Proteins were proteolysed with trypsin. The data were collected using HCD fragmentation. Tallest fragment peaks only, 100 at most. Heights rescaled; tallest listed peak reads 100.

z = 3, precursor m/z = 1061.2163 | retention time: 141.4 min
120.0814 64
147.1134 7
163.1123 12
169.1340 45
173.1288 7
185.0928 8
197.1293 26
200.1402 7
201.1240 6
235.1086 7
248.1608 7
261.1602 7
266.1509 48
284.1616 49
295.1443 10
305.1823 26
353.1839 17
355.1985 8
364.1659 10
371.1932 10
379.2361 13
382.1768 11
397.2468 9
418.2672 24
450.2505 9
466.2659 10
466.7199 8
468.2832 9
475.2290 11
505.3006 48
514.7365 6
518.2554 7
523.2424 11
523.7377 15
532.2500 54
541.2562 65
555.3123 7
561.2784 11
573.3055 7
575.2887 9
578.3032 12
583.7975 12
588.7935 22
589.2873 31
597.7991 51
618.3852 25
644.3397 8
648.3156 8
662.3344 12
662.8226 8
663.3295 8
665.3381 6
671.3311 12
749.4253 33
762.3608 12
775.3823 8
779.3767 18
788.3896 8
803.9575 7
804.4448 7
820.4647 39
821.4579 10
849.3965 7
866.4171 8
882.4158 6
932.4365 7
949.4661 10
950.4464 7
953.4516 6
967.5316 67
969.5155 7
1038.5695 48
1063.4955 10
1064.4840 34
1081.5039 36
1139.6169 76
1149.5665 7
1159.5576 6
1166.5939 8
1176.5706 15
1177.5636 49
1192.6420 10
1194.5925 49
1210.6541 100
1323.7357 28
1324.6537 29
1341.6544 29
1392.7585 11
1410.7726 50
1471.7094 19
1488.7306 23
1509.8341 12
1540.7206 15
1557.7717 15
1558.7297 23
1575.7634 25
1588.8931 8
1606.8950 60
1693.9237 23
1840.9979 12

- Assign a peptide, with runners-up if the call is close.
  1) QLAHQSNSTNIFFSPVSIATAFAMLSLGTK, probability 99%

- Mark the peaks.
  y1 +K at 147.11, y2 +T at 248.16, y3 +G at 305.18, y4 +L at 418.27, y5 +S at 505.30, y6 +L at 618.39, y7 +M at 749.43, y8 +A at 820.46, y9 +F at 967.53, y10 +A at 1038.57, y11 +T at 1139.62, y12 +A at 1210.65, y13 +I at 1323.74, y14 +S at 1410.77, y15 +V at 1509.83, y16 +P at 1606.90, y16^2 at 803.96, y17 +S at 1693.92, y18 +F at 1841.00, b4 at 450.25, b5 +Q at 578.30, b6 +S at 665.34, b7 +N at 779.38, b8 +S at 866.42, b10 +TN at 1081.50, b10^2 at 541.26, b11 +I at 1194.59, b11^2 at 597.80, b12 +F at 1341.65, b12^2 at 671.33, b13 +F at 1488.73, b14 +S at 1575.76, b14^2 at 788.39, y4-NH3^2 at 201.12, y12-H2O at 1192.64, y14-H2O at 1392.76, y16-H2O at 1588.89, b5-NH3 at 561.28, b6-NH3 at 648.32, b7-NH3 at 762.36, b8-NH3 at 849.40, b9-NH3 at 950.45, b9-H2O^2 at 475.23, b10-H2O at 1063.50, b10-NH3 at 1064.48, b10-H2O^2 at 532.25, b11-H2O at 1176.57, b11-NH3 at 1177.56, b11-H2O^2 at 588.79, b11-NH3^2 at 589.29, b12-H2O^2 at 662.33, b12-NH3^2 at 662.82, b13-NH3 at 1471.71, b14-NH3 at 1558.73, a11 at 1166.59, internal PV-CO at 169.13, internal SP at 185.09, internal PV at 197.13, internal FS at 235.11, internal IF at 261.16, internal SPV-H2O at 266.15, internal SPV at 284.16, internal FF at 295.14, internal FFS-H2O at 364.17, internal SPVS at 371.19, internal FFS at 382.18, internal PVSI at 397.25, internal PVSIA at 468.28, immonium F at 120.08, b12-NH3^2 isotope at 663.33

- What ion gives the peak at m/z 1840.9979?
  The ion at m/z 1840.9979 is y18, corresponding to the last 18 residues (FSPVSIATAFAMLSLGTK), charge 1+.

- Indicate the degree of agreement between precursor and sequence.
  The calculated m/z is 1061.2165, so the error is -0.2 ppm.

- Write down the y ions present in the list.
  y1, y2, y3, y4, y5, y6, y7, y8, y9, y10, y11, y12, y13, y14, y15, y16, y17 and y18.